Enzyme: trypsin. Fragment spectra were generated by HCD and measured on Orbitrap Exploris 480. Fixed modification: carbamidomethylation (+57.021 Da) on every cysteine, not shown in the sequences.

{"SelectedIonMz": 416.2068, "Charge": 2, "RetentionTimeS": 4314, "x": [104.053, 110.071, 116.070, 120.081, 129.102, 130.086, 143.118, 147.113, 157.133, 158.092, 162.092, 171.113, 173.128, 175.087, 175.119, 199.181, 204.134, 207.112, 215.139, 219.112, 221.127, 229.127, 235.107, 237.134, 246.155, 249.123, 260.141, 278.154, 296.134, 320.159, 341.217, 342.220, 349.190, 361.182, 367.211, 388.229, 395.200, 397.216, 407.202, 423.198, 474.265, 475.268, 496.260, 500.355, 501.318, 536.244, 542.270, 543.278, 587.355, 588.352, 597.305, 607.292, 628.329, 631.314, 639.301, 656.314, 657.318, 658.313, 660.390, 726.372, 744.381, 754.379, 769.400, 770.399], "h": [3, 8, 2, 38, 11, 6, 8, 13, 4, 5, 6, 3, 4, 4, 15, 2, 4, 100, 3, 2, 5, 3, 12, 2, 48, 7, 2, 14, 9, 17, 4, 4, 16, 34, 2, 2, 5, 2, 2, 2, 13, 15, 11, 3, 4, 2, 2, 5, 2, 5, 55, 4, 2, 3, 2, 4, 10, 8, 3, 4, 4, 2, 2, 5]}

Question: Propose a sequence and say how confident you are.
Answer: SFTFAMK
Estimated probability: 99%
Alternative assignments: none

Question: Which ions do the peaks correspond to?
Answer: a2 (207.11), y5 (597.31), Imm-F (120.08), internal-TFA (320.16), y3 (349.19), y2 (278.15), y1 (147.11), b2 (235.11), y1-H2O (129.10), y4 (496.26), internal-FT (249.12), y1-NH3 (130.09), internal-FT-CO (221.13), y6 (744.38), y6-H2O (726.37), Imm-M (104.05), internal-FA (219.11), p-H2O²⁺ (407.20), y2-H2O (260.14), b5-H2O (536.24)
Further peaks fit a co-eluting peptide: ASHVFNLLDAR (3+, m/z 414.89): y1 (175.12), y2 (246.16), b3 (296.13), y3 (361.18), y4 (474.27), b5 (542.27), y5 (587.36), b6 (656.31), b7 (769.40)